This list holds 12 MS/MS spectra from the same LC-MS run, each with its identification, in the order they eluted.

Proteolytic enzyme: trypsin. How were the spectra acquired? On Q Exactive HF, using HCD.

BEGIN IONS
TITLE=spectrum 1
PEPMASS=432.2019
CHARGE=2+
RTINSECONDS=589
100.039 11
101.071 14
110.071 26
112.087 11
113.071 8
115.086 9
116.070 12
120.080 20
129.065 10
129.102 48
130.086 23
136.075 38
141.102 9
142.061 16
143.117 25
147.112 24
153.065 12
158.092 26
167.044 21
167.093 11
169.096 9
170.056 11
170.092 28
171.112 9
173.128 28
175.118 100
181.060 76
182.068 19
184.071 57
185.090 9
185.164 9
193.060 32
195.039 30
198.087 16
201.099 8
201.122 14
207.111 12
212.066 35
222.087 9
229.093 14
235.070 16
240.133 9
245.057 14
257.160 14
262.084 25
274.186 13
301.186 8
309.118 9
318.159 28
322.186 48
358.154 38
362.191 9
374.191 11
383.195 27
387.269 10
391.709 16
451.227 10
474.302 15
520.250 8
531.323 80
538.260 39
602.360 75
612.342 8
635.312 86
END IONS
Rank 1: NNPSEFR (99%)
Calculated monoisotopic mass: 862.3933 Da; Residues the ladder does not order: none
Labelled peaks: y1 175.118 | y2 322.186 | y3 451.227 | y4 538.260 | y5 635.312 | y5++ 318.159 | b2 229.093 | y1-NH3 158.092 | y4-H2O 520.250 | b2-NH3 212.066 | b3-NH3 309.118 | a2 201.099 | imm. R-NH3 112.087 | imm. F 120.080

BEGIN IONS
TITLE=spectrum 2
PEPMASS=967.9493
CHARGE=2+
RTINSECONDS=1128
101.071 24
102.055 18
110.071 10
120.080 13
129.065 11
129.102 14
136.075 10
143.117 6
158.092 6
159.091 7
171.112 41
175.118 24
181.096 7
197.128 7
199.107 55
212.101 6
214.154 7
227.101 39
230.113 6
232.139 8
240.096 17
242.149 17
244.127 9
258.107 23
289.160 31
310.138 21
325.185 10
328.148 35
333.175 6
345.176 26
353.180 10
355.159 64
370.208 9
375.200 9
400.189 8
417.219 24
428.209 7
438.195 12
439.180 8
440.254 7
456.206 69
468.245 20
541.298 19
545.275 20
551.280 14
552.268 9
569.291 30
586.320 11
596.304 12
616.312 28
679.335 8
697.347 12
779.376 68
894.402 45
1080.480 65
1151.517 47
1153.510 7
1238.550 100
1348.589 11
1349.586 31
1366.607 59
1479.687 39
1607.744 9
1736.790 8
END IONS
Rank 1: TPEQLQSAWDYAQQGGR (99%)
Calculated monoisotopic mass: 1933.8919 Da; Residues the ladder does not order: T1-P2
Labelled peaks: y1 175.118 | y2 232.139 | y3 289.160 | y4 417.219 | y5 545.275 | y6 616.312 | y7 779.376 | y8 894.402 | y9 1080.480 | y10 1151.517 | y11 1238.550 | y12 1366.607 | y13 1479.687 | y14 1607.744 | y15 1736.790 | b2 199.107 | b3 328.148 | b4 456.206 | b5 569.291 | b6 697.347 | y1-NH3 158.092 | y4-NH3 400.189 | y12-H2O 1348.589 | y12-NH3 1349.586 | b2-H2O 181.096 | b3-H2O 310.138 | b4-H2O 438.195 | b4-NH3 439.180 | b5-H2O 551.280 | b5-NH3 552.268 | b6-H2O 679.335 | a2 171.112 | a4 428.209 | a5 541.298 | int. QL-CO 214.154 | int. PE 227.101 | int. EQ-CO 230.113 | int. EQ-H2O 240.096 | int. QL 242.149 | int. EQ 258.107 | int. PEQ 355.159 | int. QLQ 370.208 | int. PEQL 468.245 | int. PEQLQ 596.304 | imm. Q 101.071 | imm. E 102.055 | imm. Y 136.075 | imm. W 159.091

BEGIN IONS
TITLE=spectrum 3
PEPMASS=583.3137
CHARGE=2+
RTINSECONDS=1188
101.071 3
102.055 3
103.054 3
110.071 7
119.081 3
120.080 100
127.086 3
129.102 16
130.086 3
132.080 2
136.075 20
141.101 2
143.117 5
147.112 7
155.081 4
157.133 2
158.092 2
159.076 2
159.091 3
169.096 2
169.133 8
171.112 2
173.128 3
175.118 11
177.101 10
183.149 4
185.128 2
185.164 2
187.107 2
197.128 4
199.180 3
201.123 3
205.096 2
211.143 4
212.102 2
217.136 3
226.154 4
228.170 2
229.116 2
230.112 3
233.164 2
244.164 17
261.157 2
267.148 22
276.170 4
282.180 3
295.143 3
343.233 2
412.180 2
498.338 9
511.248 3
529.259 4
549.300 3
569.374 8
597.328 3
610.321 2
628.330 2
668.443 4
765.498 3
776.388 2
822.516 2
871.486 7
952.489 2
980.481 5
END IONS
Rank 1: FFGGDVSLVPK (90%)
Calculated monoisotopic mass: 1164.6179 Da; Residues the ladder does not order: G3-L8
Labelled peaks: y1 147.112 | y2 244.164 | y3 343.233 | y9 871.486 | b2 295.143 | y1-H2O 129.102 | y1-NH3 130.086 | y2-H2O 226.154 | a2 267.148 | int. VS-H2O 169.096 | int. VP-CO 169.133 | int. SL-CO 173.128 | int. FG-CO 177.101 | int. VS 187.107 | int. VP 197.128 | int. SL 201.123 | int. FG 205.096 | imm. F 120.080

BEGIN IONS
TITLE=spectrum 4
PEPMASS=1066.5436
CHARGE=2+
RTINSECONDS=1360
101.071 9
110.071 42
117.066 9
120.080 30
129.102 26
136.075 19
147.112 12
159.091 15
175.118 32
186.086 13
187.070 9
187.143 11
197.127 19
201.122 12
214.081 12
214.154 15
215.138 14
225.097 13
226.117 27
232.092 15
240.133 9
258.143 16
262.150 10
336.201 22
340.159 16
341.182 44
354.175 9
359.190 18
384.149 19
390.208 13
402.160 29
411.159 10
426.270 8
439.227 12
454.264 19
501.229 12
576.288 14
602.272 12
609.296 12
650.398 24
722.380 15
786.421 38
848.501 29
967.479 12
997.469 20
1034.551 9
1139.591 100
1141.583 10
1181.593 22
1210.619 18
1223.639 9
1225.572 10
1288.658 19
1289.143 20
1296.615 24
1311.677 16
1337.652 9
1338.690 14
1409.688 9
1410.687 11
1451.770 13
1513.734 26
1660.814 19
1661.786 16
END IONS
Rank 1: SGLTIFSDTAPQQPLWQSR (99%)
Calculated monoisotopic mass: 2131.0698 Da; Residues the ladder does not order: S1-L3, S7-D8, P11-Q13, P14-L15
Labelled peaks: y1 175.118 | y2 262.150 | y3 390.208 | y4 576.288 | y6 786.421 | y9 1139.591 | y10 1210.619 | y11 1311.677 | y13 1513.734 | y14 1660.814 | b3 258.143 | b4 359.190 | y12-NH3 1409.688 | b3-H2O 240.133 | b4-H2O 341.182 | b5-H2O 454.264 | a2 117.066 | int. PQQ 354.175 | imm. Q 101.071 | imm. F 120.080 | imm. W 159.091 | y12-NH3 isotope 1410.687

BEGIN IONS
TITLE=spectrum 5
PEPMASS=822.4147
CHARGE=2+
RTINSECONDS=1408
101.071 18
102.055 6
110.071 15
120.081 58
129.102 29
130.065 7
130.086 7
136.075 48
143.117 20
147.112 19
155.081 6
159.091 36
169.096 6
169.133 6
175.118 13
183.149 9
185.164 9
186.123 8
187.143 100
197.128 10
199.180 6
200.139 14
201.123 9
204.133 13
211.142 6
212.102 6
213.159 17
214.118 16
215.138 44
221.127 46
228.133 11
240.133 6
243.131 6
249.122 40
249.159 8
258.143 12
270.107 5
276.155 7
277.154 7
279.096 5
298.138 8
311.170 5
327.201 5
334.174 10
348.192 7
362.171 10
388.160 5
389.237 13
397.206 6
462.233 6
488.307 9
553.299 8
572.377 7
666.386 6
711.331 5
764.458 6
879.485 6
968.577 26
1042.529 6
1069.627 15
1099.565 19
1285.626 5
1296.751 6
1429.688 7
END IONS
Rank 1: TLSGWGYDYLVLEK (99%)
Calculated monoisotopic mass: 1642.8243 Da; Residues the ladder does not order: T1-L2, S3-G4, Y9-L10
Labelled peaks: y1 147.112 | y2 276.155 | y3 389.237 | y4 488.307 | y6 764.458 | y7 879.485 | y8 1042.529 | y9 1099.565 | y10 1285.626 | y12 1429.688 | b2 215.138 | y1-H2O 129.102 | y1-NH3 130.086 | y2-H2O 258.143 | b2-H2O 197.128 | a2 187.143 | int. SGWG 388.160 | imm. E 102.055 | imm. Y 136.075 | imm. W 159.091

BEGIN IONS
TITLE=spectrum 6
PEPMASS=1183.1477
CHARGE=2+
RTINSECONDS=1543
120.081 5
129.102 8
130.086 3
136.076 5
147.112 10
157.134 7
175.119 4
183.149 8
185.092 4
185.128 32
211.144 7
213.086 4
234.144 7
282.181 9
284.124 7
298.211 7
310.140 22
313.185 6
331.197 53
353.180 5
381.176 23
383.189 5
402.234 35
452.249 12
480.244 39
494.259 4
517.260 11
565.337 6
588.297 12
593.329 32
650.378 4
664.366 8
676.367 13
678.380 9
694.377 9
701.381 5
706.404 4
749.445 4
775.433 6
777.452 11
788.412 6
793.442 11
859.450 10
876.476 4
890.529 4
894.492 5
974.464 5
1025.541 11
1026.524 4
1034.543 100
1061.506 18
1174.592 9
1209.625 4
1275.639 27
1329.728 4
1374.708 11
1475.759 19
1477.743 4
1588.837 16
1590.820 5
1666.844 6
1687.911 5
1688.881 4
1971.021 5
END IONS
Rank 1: IALPPDAVLTVTLSDASLADAPSK (99%)
Calculated monoisotopic mass: 2364.2788 Da; Residues the ladder does not order: I1-A2, P5-A7, S14-D15
Labelled peaks: y1 147.112 | y2 234.144 | y3 331.197 | y4 402.234 | y5 517.260 | y6 588.297 | y7 701.381 | y8 788.412 | y9 859.450 | y11 1061.506 | y12 1174.592 | y13 1275.639 | y14 1374.708 | y15 1475.759 | y16 1588.837 | y17 1687.911 | y20 1971.021 | y21++ 1034.543 | b2 185.128 | b3 298.211 | b7 678.380 | b8 777.452 | b9 890.529 | y1-H2O 129.102 | y1-NH3 130.086 | y3-H2O 313.185 | y21-H2O++ 1025.541 | a2 157.134 | int. LP-CO 183.149 | int. PS 185.092 | int. LP 211.144 | int. PD 213.086 | int. ALP 282.181 | int. PDA 284.124 | int. PPD 310.140 | int. PPDA 381.176 | int. PDAV 383.189 | int. PPDAV 480.244 | int. PPDAVL 593.329

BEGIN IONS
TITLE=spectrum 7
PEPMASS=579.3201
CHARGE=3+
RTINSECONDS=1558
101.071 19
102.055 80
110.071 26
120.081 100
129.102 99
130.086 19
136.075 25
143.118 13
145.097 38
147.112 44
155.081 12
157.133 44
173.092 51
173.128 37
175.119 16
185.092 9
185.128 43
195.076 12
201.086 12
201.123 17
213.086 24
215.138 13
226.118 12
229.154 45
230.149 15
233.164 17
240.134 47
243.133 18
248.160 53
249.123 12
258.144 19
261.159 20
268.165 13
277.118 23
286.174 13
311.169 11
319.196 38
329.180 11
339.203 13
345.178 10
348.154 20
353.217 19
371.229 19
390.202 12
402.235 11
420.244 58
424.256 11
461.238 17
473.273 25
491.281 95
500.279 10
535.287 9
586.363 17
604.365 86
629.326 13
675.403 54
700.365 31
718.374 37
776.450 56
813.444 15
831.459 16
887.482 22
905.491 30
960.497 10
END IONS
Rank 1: EKIFEALETALATATK (99%)
Calculated monoisotopic mass: 1734.9404 Da; Residues the ladder does not order: E1-K2, F4-A6
Labelled peaks: y1 147.112 | y2 248.160 | y3 319.196 | y4 420.244 | y5 491.281 | y6 604.365 | y7 675.403 | y8 776.450 | y9 905.491 | b2 258.144 | b3 371.229 | b6 718.374 | b7 831.459 | b8 960.497 | y1-H2O 129.102 | y1-NH3 130.086 | y4-H2O 402.235 | y5-H2O 473.273 | y9-H2O 887.482 | b2-H2O 240.134 | b3-H2O 353.217 | b5-H2O 629.326 | b6-H2O 700.365 | b7-H2O 813.444 | a1 102.055 | a2 230.149 | int. TA-CO 145.097 | int. TA-H2O 155.081 | int. AL-CO 157.133 | int. TA 173.092 | int. AL 185.128 | int. EA 201.086 | int. LE-CO 215.138 | int. IF-CO 233.164 | int. LE 243.133 | int. FE-CO 249.123 | int. IF 261.159 | int. TAL-H2O 268.165 | int. FE 277.118 | int. TAL 286.174 | int. ATAT 345.178 | int. FEA 348.154 | int. IFE 390.202 | int. IFEA 461.238 | imm. F 120.081

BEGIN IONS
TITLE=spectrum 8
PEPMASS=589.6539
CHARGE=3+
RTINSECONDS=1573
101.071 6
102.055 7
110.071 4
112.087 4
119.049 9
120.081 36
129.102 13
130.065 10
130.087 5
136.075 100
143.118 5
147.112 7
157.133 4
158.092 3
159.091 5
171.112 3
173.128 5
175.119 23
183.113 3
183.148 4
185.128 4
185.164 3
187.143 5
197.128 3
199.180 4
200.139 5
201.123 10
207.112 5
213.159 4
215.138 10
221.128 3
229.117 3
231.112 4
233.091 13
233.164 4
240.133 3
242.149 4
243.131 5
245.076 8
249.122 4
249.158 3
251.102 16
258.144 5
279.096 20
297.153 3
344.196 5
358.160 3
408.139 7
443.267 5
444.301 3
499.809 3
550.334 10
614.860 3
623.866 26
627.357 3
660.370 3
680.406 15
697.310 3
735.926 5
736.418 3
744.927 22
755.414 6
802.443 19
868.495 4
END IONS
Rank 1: YDELFTLIQAELRR (99%)
Calculated monoisotopic mass: 1765.9363 Da; Residues the ladder does not order: I8-E11, L12-R13
Labelled peaks: y1 175.119 | y3 444.301 | y7++ 443.267 | y8++ 499.809 | y9++ 550.334 | y10++ 623.866 | y11++ 680.406 | y12++ 744.927 | y13++ 802.443 | b2 279.096 | b3 408.139 | y1-NH3 158.092 | y5-NH3 627.357 | y6-NH3 755.414 | y7-NH3 868.495 | y10-H2O++ 614.860 | y12-H2O++ 735.926 | y12-NH3++ 736.418 | a2 251.102 | int. TL-CO 187.143 | int. TL-H2O 197.128 | int. TL 215.138 | int. FT-CO 221.128 | int. FT-H2O 231.112 | int. IQ 242.149 | int. EL 243.131 | int. DE 245.076 | int. FT 249.122 | int. DEL 358.160 | imm. Q 101.071 | imm. E 102.055 | imm. R-NH3 112.087 | imm. F 120.081 | imm. Y 136.075

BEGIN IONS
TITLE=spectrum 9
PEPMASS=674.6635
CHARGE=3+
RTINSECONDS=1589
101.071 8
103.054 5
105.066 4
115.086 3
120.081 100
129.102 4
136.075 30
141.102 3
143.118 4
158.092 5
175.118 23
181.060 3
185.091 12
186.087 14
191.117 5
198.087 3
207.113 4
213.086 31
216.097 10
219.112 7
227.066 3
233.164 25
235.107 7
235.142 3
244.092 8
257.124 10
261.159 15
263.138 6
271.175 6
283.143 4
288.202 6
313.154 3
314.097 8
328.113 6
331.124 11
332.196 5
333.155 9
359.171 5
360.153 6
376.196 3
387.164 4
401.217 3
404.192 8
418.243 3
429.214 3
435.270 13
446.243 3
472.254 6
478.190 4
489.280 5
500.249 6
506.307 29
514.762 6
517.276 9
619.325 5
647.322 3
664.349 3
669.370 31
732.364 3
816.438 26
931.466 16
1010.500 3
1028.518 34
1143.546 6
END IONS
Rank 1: LFANAFSQDPDFYAFIR (99%)
Calculated monoisotopic mass: 2020.9683 Da; Residues the ladder does not order: L1-F2, S7-Q8
Labelled peaks: y1 175.118 | y2 288.202 | y3 435.270 | y4 506.307 | y5 669.370 | y6 816.438 | y7 931.466 | y8 1028.518 | y8++ 514.762 | y9 1143.546 | b2 261.159 | b3 332.196 | b4 446.243 | b5 517.276 | b6 664.349 | y1-NH3 158.092 | y2-NH3 271.175 | y3-NH3 418.243 | y4-NH3 489.280 | y8-H2O 1010.500 | b4-NH3 429.214 | b5-NH3 500.249 | b6-NH3 647.322 | a2 233.164 | int. DP-CO 185.091 | int. AN 186.087 | int. FA-CO 191.117 | int. SQ-H2O 198.087 | int. FS-CO 207.113 | int. DP 213.086 | int. SQ 216.097 | int. FA 219.112 | int. FS 235.107 | int. QD 244.092 | int. ANA 257.124 | int. DPD 328.113 | int. SQD 331.124 | int. FAN 333.155 | int. PDF 360.153 | int. FANA 404.192 | int. FSQD 478.190 | imm. Q 101.071 | imm. F 120.081 | imm. Y 136.075

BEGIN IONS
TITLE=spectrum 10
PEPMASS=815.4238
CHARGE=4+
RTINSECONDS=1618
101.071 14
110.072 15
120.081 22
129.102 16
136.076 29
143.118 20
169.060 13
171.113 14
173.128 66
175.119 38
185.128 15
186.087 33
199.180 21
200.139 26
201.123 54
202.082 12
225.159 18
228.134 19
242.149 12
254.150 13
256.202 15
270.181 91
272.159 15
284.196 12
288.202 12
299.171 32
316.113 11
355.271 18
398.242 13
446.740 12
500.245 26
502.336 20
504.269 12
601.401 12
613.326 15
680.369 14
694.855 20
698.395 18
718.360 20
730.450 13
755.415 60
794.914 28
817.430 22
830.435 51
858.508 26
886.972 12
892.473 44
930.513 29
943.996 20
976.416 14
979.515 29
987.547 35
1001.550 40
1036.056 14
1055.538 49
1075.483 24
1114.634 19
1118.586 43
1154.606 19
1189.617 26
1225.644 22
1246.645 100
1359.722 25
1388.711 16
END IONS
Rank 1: ANSNIC[+57.0215]TSQVLLANIASLYAVYHGPQGLQR (99%)
Calculated monoisotopic mass: 3257.6615 Da; Residues the ladder does not order: A1-N2, S3-I5, C6-Q9, S17-L18, P25-Q29
Labelled peaks: y1 175.119 | y6 698.395 | y7 755.415 | y8 892.473 | y8++ 446.740 | y9 1055.538 | y10 1154.606 | y11 1225.644 | y11++ 613.326 | y12 1388.711 | y12++ 694.855 | y14++ 794.914 | y15++ 830.435 | y16++ 886.972 | y17++ 943.996 | y18++ 979.515 | y19++ 1036.056 | b2 186.087 | b5 500.245 | b9 976.416 | b10 1075.483 | b2-NH3 169.060 | int. IAS-H2O 254.150 | int. IAS 272.159 | int. LAN 299.171 | imm. Q 101.071 | imm. H 110.072 | imm. Y 136.076
Apparently also in the isolation window: VGIIGAMEQEVTLLR, charge 2, m/z 814.96; its peaks: b3 270.181 | y2 288.202 | y4 502.336 | y5 601.401 | y6 730.450 | y7 858.508 | y8 987.547 | y9 1118.586 | y10 1189.617 | y11 1246.645 | y12 1359.722

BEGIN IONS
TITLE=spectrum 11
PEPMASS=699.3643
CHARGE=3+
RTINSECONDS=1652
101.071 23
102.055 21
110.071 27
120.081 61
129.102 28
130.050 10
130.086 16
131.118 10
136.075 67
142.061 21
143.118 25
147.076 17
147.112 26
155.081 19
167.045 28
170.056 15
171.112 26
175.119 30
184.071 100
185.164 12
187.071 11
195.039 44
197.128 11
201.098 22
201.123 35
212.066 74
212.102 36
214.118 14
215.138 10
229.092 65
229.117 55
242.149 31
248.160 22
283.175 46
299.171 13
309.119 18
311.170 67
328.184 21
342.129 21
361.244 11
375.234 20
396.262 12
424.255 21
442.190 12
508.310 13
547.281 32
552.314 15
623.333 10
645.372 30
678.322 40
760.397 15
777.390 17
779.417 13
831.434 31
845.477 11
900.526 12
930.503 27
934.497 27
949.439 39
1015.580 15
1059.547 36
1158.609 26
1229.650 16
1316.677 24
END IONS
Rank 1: NNPGGVLQSAVEVADHFLTK (99%)
Calculated monoisotopic mass: 2095.0698 Da; Residues the ladder does not order: P3-V6, L7-Q8
Labelled peaks: y1 147.112 | y2 248.160 | y3 361.244 | y4 508.310 | y5 645.372 | y6 760.397 | y7 831.434 | y8 930.503 | y9 1059.547 | y10 1158.609 | y11 1229.650 | y12 1316.677 | y14++ 779.417 | y18++ 934.497 | y18+++ 623.333 | b2 229.092 | y1-H2O 129.102 | y1-NH3 130.086 | b2-NH3 212.066 | b3-NH3 309.119 | a2 201.098 | int. PGG 212.102 | int. GGV 214.118 | int. PGGV 311.170 | int. VEV 328.184 | int. PGGVL 424.255 | int. PGGVLQ 552.314 | imm. Q 101.071 | imm. E 102.055 | imm. H 110.071 | imm. F 120.081

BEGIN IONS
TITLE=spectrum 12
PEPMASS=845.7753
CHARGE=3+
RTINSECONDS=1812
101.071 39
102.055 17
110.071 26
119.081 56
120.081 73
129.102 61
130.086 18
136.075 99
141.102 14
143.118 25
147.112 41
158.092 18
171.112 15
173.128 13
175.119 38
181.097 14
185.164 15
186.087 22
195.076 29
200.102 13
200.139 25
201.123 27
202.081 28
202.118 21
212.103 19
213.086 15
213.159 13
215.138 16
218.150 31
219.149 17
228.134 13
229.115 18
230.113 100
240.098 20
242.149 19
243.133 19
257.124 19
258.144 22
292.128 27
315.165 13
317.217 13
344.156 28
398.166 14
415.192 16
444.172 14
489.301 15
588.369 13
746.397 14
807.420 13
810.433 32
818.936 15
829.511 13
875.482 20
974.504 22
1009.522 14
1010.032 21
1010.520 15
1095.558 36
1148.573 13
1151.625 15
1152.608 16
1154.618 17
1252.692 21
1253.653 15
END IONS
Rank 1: TQNAEEIIQQQTGGAHAAVVTAVAK (99%)
Calculated monoisotopic mass: 2534.3089 Da; Residues the ladder does not order: T1-Q2, E5-I7, T12-H16, A17-V19, T21-A22
Labelled peaks: y1 147.112 | y2 218.150 | y3 317.217 | y5 489.301 | y6 588.369 | y9 829.511 | y14 1252.692 | y17++ 818.936 | y18++ 875.482 | b2 230.113 | b3 344.156 | b4 415.192 | y1-H2O 129.102 | y1-NH3 130.086 | y2-H2O 200.139 | y2-NH3 201.123 | y16-NH3++ 746.397 | y17-NH3++ 810.433 | b2-H2O 212.103 | b2-NH3 213.086 | b4-NH3 398.166 | a2 202.118 | int. GGA 186.087 | int. AAV 242.149 | int. NAEE 444.172 | imm. Q 101.071 | imm. E 102.055 | imm. H 110.071